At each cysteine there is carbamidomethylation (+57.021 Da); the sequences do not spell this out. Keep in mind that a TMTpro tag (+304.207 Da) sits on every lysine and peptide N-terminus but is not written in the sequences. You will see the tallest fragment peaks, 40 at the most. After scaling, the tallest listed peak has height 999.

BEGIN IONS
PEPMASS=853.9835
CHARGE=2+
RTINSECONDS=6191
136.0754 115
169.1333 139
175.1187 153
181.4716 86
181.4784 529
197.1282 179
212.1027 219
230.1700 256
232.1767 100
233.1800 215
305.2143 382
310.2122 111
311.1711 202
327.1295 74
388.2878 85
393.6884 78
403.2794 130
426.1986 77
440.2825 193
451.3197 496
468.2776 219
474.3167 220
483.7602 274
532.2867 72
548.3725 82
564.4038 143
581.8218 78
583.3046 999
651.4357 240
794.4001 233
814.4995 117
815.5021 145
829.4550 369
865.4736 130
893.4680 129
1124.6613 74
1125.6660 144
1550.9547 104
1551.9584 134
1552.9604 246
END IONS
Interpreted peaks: 451.3197 -> y1, 564.4038 -> y2, 651.4357 -> y3, 814.4995 -> y4, 1124.6613 -> y7, 468.2776 -> b1, 583.3046 -> b2, 794.4001 -> b4, 893.4680 -> b5, 440.2825 -> a1, 865.4736 -> a5, 311.1711 -> internal PNV, 327.1295 -> internal DPN, 426.1986 -> internal DPNV, 136.0754 -> imm(Y), 305.2143 -> intact tag
Peptide candidates:
  YDPNVYSIK 0.99
PTMs: only the fixed ones | Molecular formula: C67[13C]14H125N13[15N]4O22 | Calculated monoisotopic mass: 1705.9536 Da | Error: -0.7 ppm | Observed mass: 1705.952 Da | Order taken from the database: P3-N4

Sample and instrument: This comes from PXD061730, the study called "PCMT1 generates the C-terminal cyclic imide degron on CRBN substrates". Species listed for the study: Homo sapiens and Mus musculus. Peptides were produced with trypsin as the protease. These are HCD spectra acquired on Orbitrap Eclipse.